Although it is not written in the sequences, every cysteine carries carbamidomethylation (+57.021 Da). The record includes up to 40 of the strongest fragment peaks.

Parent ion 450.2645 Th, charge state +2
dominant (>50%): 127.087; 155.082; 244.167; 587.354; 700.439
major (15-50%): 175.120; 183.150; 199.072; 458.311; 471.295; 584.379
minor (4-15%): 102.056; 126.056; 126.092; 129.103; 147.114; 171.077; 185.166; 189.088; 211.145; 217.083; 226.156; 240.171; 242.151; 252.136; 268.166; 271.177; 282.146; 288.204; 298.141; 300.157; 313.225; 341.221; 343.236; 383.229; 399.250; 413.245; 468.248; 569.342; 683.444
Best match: ESVIGAVPK (confidence 99%)
PTMs: none | Elemental formula: C40H70N10O13 | Precursor mass error: +2.3 ppm | Share of listed intensity explained: 37% | Backbone bonds with an ion: 6 of 8 | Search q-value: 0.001 | Observed mass: 898.514 Da | Stretches of unproven order: E1-S2, G5-A6
Fragment matches: 102.056 a_1+, 129.103 y_1-H2O+, 147.114 y_1+, 189.088 a_2+, 199.072 b_2-H2O+, 217.083 b_2+, 226.156 y_2-H2O+, 242.151 internal IGA, 244.167 y_2+, 268.166 internal AVP, 298.141 b_3-H2O+, 341.221 internal VIGA, 343.236 y_3+, 468.248 b_5-H2O+, 471.295 y_5+, 584.379 y_6+, 683.444 y_7+

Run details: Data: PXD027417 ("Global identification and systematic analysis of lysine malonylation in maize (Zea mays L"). The sample under study is from Zea mays. Sample conditions: strain: Qingnong-11; material: young leaves; time: four-leaf stage; setting: greenhouse, 25 °C; extract: anti-malonyllysine antibody enrichment of tryptic peptides. Enzyme: trypsin. Instrument and fragmentation method: Q Exactive Plus, HCD.